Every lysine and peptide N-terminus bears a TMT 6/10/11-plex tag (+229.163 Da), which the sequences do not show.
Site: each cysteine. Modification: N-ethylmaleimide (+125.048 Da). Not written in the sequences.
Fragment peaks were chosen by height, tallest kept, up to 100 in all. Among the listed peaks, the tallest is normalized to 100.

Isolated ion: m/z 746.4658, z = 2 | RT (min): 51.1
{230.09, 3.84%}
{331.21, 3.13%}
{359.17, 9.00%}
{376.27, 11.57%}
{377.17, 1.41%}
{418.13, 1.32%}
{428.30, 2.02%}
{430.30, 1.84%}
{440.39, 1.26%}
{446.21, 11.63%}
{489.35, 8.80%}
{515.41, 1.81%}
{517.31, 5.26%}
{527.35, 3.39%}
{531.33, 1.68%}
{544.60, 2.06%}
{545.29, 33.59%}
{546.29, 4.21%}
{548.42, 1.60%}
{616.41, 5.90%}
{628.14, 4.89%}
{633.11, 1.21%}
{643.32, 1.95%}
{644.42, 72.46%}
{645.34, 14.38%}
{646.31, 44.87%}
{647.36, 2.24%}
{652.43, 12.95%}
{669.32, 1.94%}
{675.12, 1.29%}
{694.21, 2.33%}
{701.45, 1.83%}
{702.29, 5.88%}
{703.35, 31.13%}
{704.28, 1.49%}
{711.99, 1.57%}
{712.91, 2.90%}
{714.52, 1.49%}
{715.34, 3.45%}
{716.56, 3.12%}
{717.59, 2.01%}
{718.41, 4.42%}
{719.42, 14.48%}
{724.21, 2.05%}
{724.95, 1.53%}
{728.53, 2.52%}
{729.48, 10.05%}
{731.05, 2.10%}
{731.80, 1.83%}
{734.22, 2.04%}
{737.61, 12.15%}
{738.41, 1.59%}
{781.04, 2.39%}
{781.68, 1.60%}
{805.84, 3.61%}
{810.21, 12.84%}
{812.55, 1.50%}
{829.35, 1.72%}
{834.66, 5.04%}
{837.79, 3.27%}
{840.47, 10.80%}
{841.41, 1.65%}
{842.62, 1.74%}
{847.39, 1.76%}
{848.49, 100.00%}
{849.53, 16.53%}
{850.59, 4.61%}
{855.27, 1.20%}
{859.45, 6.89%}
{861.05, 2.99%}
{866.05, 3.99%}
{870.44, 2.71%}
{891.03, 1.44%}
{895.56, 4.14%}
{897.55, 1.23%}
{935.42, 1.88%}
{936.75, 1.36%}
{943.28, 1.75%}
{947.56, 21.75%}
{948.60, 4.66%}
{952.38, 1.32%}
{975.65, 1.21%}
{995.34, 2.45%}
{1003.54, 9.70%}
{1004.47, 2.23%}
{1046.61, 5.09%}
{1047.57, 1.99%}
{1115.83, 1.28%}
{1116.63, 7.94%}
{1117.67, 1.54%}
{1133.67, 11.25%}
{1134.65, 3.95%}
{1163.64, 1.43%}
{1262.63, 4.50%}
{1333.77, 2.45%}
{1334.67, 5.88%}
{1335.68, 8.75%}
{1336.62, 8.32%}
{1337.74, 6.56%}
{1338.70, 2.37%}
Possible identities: {"ESVVPVYIK": "99%"}
Mass error: +3.8 ppm | Bonds covered: 7 of 8 | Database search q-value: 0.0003 | Neutral mass: 1490.917 Da | Residues whose order the peaks leave open: P5-V6
Marked peaks:
a(1) 331.21
b(1) 359.17
y(1) 376.27
y(1) M+1 377.17
b(2)-18 428.30
b(2) 446.21
y(2) 489.35
a(3) 517.31
b(3)-18 527.35
b(3) 545.29
b(3) M+1 546.29
a(4) 616.41
b(4) 644.42
b(4) M+1 645.34
y(3) 652.43
parent-18^2+ 737.61
b(6) 840.47
b(6) M+1 841.41
y(5) 848.49
y(5) M+1 849.53
y(6) 947.56
y(6) M+1 948.60
b(7) 1003.54
b(7) M+1 1004.47
y(7) 1046.61
y(7) M+1 1047.57
y(8) 1133.67
y(8) M+1 1134.65

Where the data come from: Organism(s): Mus musculus. Proteolytic enzyme: trypsin. Instrument used: LTQ Orbitrap Velos. Fragmentation used: CID. MS2 resolution: low (0.5 m/z tolerance).